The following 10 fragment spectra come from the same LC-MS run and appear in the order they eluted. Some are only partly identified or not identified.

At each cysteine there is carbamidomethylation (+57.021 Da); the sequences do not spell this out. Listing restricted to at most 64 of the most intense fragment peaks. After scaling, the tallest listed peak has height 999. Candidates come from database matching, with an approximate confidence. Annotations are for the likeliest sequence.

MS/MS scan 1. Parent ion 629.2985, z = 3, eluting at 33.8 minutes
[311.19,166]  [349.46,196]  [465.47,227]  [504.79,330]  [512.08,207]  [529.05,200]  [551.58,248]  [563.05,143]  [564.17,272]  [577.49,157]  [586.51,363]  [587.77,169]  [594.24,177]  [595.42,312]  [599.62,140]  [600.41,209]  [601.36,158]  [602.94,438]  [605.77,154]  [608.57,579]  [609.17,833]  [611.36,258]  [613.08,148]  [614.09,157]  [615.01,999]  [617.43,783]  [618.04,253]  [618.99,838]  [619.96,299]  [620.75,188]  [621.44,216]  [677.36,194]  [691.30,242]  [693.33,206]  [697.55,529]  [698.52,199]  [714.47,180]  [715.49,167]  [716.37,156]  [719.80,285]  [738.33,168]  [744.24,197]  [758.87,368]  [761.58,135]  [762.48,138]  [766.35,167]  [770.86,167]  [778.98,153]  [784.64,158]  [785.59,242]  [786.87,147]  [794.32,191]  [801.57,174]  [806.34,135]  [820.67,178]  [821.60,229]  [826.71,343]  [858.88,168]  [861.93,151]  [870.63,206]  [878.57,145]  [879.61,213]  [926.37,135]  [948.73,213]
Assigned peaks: none made
Candidates, best first: unidentified
Measured neutral mass: 1884.874 Da

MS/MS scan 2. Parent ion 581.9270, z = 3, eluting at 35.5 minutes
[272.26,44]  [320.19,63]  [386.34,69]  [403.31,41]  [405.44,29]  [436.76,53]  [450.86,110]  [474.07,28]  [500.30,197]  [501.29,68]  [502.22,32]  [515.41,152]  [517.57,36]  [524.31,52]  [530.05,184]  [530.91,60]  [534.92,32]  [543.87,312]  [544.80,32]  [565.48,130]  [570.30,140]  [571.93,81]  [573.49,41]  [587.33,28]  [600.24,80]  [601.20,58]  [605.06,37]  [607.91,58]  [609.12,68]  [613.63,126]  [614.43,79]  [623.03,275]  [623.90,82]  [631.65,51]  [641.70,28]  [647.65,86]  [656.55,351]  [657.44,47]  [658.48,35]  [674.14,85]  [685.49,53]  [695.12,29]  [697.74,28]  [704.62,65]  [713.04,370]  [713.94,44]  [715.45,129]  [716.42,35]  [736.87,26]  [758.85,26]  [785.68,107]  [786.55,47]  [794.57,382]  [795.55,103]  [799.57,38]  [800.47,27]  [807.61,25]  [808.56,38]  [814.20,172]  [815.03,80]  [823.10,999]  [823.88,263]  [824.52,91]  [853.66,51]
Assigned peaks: none made
Candidates, best first: no confident match
Measured neutral mass: 1742.759 Da

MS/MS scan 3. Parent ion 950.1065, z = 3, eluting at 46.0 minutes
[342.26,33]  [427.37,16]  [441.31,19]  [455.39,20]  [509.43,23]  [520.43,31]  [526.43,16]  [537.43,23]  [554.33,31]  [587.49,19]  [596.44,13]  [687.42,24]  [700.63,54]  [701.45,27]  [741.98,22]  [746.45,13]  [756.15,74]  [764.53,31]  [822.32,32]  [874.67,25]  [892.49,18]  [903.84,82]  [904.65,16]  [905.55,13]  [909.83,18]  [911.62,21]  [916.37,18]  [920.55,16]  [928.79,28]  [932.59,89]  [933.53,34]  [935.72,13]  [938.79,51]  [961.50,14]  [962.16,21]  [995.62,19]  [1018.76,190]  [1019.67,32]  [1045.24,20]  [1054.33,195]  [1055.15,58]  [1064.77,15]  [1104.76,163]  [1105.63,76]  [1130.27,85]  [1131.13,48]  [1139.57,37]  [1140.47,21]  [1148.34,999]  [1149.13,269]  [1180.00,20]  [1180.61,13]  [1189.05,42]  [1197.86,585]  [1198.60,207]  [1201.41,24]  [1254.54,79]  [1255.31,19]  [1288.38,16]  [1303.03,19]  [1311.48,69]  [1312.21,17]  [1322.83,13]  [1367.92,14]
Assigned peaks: b3 342.26, b4 455.39, b5-NH3 537.43, b5 554.33, y13^2+ 822.32, y14^2+ 903.84, y16^2+ 1018.76, y17^2+ 1054.33, y18^2+ 1104.76, y19^2+ 1148.34, y20^2+ 1197.86
Candidates, best first: {"LNNLVSTANDYDQPFCASHLHFQ(deam)R": "60%", "LNNLVSTANDYDQ(deam)PFCASHLHFQR": "10%"}
The peaks do not settle the modification site.
Measured neutral mass: 2847.298 Da

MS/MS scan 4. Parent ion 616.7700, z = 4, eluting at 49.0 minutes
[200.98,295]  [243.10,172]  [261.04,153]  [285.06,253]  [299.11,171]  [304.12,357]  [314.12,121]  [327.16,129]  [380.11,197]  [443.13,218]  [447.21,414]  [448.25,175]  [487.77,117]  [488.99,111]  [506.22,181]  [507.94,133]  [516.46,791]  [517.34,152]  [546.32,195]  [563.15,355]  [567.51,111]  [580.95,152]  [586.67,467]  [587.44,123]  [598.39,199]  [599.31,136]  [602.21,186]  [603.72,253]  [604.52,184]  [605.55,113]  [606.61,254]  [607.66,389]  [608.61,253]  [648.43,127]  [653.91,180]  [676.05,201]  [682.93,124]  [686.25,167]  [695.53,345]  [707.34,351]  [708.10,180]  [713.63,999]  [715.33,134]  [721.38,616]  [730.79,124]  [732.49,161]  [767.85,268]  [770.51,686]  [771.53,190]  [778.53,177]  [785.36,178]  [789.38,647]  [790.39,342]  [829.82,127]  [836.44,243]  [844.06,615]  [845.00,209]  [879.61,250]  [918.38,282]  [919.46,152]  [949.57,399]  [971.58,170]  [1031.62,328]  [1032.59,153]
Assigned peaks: a2 299.11, y2 304.12, b2 327.16, y4 506.22, b10^2+ 586.67, y5-H2O 602.21, b5 648.43, y12^2+ 695.53, y6 707.34, y19^3+ 713.63, y13^2+ 730.79, y20^3+ 767.85, b13^2+ 770.51, b14^2+ 844.06, b15^2+ 879.61
Candidates, best first: {"YYIHAPCVAPLSEFASNSDER + a calcium ion in place of two protons (+37.947 Da) (site open)": "90%"}
From protein: Uncharacterized protein (Tb05.6E7.450, Q57UA2)
Measured neutral mass: 2463.051 Da

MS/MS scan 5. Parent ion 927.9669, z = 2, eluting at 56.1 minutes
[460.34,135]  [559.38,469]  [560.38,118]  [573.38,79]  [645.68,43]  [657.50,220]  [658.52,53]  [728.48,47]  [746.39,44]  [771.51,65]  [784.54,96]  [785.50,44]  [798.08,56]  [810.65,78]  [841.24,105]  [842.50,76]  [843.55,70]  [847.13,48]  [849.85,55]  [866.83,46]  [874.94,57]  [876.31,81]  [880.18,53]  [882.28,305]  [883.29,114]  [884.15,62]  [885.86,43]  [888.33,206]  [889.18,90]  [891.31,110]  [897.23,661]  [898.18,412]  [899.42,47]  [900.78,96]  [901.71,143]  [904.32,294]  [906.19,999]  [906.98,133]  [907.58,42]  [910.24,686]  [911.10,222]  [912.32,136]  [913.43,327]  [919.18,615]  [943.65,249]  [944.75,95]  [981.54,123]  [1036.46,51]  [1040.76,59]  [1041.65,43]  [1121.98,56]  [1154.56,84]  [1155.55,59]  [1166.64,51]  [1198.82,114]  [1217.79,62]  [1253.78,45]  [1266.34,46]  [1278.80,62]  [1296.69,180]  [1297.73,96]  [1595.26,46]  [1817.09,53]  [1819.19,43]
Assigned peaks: b4 or y4 460.34, y5 559.38, y5 M+1 560.38, b5 573.38, y6-NH3 657.50, y6-NH3 M+1 658.52, y7 771.51, y8 842.50, precursor-H2O^2+ 919.18, y9 943.65, y9 M+1 944.75, y11-NH3 1166.64, b12 1296.69, b12 M+1 1297.73
Candidates, best first: {"AFQLLVSDTAPDVVVSR with a calcium ion in place of two protons (+37.947 Da); the site is not settled": "40%"}
Measured neutral mass: 1853.919 Da

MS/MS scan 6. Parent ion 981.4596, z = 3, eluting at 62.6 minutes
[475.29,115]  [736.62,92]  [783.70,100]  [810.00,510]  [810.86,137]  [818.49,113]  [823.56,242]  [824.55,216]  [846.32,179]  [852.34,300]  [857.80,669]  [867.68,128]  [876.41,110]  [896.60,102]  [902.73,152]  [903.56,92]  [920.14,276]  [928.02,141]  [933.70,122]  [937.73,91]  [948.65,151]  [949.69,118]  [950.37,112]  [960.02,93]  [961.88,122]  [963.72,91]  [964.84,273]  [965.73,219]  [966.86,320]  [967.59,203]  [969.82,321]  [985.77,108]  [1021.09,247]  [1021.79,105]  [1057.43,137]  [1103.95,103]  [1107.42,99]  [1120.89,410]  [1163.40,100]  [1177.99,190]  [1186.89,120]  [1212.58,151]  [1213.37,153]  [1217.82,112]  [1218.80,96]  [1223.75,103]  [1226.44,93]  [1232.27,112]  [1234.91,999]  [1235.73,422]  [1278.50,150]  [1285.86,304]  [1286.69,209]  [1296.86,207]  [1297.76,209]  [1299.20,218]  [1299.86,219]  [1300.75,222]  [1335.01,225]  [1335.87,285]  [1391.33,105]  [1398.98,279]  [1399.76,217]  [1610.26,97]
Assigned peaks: none made
Candidates, best first: none found
Measured neutral mass: 2941.357 Da

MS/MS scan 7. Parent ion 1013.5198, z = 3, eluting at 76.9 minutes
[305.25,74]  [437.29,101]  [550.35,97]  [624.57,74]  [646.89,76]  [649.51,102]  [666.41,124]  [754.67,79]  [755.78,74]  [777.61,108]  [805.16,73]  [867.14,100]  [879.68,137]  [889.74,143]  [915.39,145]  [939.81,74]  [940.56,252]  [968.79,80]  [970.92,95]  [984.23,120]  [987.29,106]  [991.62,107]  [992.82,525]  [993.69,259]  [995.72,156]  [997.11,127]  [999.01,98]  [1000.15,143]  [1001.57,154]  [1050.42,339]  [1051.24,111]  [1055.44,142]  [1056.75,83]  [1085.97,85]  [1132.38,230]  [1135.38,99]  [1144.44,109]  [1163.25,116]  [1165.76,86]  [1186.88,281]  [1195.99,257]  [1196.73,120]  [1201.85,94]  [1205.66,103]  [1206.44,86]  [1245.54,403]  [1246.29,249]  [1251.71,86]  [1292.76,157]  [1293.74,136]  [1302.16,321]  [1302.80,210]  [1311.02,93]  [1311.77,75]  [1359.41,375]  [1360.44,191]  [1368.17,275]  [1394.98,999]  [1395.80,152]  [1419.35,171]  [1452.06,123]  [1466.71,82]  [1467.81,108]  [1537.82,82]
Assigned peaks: y3 305.25, b4 437.29, b5 550.35, y11^2+ 646.89, b6 649.51, y8 915.39, b8 940.56, y17^2+ 992.82, y18^2+ 1050.42, b9 1055.44, y20^2+ or b20-H2O^2+ 1195.99, y21^2+ or b21-H2O^2+ 1245.54, y11 1292.76, y11 M+1 1293.74, y22^2+ or b22-H2O^2+ 1302.16, b22^2+ 1311.02, y23^2+ 1359.41, b23^2+ 1368.17, y24^2+ 1394.98
Candidates, best first: {"HLADIVQYN(deam)YTNVVDYVDREVLLTGK": "80%", "HLADIVQYNYTN(deam)VVDYVDREVLLTGK": "5%"}
The peaks do not settle the modification site.
From protein: Large ribosomal subunit protein uL29m (Tb09.160.5240, Q38EM7)
Measured neutral mass: 3037.538 Da

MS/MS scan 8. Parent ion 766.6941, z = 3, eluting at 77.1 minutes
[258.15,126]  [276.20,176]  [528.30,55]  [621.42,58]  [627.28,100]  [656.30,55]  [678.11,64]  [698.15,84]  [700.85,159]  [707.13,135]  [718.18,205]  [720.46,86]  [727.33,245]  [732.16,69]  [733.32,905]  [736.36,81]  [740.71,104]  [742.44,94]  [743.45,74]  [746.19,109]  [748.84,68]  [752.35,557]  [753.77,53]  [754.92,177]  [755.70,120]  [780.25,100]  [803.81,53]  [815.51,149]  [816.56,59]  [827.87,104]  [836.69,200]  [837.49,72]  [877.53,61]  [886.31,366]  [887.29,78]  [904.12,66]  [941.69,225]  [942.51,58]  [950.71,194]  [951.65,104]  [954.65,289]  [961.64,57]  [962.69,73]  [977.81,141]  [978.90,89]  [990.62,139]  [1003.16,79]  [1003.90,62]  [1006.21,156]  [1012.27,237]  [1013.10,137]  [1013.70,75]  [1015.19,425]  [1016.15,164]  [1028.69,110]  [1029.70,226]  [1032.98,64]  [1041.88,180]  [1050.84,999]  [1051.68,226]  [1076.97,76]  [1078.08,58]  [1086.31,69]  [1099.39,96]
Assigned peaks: y2-H2O 258.15, y2 276.20, b5 528.30, b6 627.28, b13^2+ 707.13, y6 718.18, b14-H2O^2+ 733.32, b14^2+ 742.44, y14^2+ 780.25, y7 815.51, y7 M+1 816.56, y15^2+ 836.69, y8 886.31, y8 M+1 887.29, y17^2+ 950.71, b18^2+ 954.65, b19-H2O^2+ 1003.16, b19^2+ 1012.27, y18^2+ 1015.19, y19^2+ 1050.84, y20^2+ or a10 1099.39
Candidates, best first: {"TPAEEVIADYTALAPLVDDEK + a calcium ion in place of two protons (+37.947 Da) (site open)": "90%"}
From protein: Uncharacterized protein (Tb06.4M18.330, Q584U8)
Measured neutral mass: 2297.060 Da

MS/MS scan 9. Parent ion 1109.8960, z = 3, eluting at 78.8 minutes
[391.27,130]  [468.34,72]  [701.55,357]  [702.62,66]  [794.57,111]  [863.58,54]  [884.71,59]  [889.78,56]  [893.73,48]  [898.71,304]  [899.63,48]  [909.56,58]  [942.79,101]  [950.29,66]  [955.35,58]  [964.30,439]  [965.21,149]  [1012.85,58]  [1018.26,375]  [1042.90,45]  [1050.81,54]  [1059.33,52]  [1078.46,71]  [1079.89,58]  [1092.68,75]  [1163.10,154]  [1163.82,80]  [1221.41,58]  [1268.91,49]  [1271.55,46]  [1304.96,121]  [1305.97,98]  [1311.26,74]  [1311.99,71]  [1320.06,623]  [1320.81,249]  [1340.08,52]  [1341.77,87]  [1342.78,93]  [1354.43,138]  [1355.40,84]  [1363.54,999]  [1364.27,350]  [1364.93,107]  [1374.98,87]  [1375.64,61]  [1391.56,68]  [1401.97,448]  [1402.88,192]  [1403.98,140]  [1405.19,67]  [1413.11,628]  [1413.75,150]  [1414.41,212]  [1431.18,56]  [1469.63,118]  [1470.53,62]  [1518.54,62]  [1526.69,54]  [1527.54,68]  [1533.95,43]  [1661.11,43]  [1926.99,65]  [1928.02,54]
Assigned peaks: b3 391.27, y4 468.34, y14^2+ 701.55, y8 794.57, b18-H2O^2+ 889.78, y9 893.73, b18^2+ 898.71, b19^2+ 964.30, b20^2+ 1012.85, y22^2+ 1059.33, y26^2+ 1271.55, y13 1304.96, y13 M+1 1305.97, y27^2+ 1320.06, y28-H2O^2+ 1354.43, y28^2+ 1363.54, y14 1401.97, y14 M+1 1402.88, y29^2+ 1413.11, y30^2+ 1469.63, y31^2+ 1526.69, y17 1661.11, b19 1926.99, b19 M+1 1928.02
Candidates, best first: {"YINIVSPTDVAANISAGAMPPEANVAAALPVPR + a calcium ion in place of two protons (+37.947 Da) (site open)": "40%"}
Measured neutral mass: 3326.666 Da

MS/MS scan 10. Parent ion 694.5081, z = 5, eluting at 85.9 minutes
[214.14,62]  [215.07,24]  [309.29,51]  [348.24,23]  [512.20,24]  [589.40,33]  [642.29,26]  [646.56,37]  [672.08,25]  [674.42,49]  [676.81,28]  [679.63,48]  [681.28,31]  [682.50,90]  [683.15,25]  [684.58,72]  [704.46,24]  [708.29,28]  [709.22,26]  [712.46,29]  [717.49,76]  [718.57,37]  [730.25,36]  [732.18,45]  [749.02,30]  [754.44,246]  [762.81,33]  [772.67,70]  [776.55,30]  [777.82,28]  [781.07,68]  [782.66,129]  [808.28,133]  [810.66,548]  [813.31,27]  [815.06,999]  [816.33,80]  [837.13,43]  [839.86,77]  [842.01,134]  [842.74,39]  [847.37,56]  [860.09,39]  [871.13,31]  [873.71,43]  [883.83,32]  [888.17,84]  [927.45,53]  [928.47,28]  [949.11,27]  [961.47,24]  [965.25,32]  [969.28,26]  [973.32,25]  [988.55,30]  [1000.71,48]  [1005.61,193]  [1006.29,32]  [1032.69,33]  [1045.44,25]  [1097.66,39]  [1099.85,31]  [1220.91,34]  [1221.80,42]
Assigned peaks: b2 214.14, y3 348.24, y5 589.40, y6 717.49, y6 M+1 718.57, y14^2+ 808.28, y15^2+ 888.17, y9 1000.71, y17^2+ 1032.69
Candidates, best first: {"NVEIPHYYLFEECCAENMM(ox)ALVQQLNSK + a sodium ion in place of a proton (+21.982 Da) (site open)": "20%", "NVEIPHYYLFEECCAENM(ox)MALVQQLNSK plus a sodium ion in place of a proton (+21.982 Da), site not determined": "15%"}
The peaks do not settle the modification site.
Measured neutral mass: 3467.504 Da

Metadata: Species of origin: Trypanosoma brucei brucei TREU927. Sample details: strain: TREU927; material: affinity-purified mitoribosomal small subunit assembly intermediate. Cleavage enzyme: trypsin. Acquisition instrument: LTQ Orbitrap Elite. Fragment tolerance: 0.5 m/z.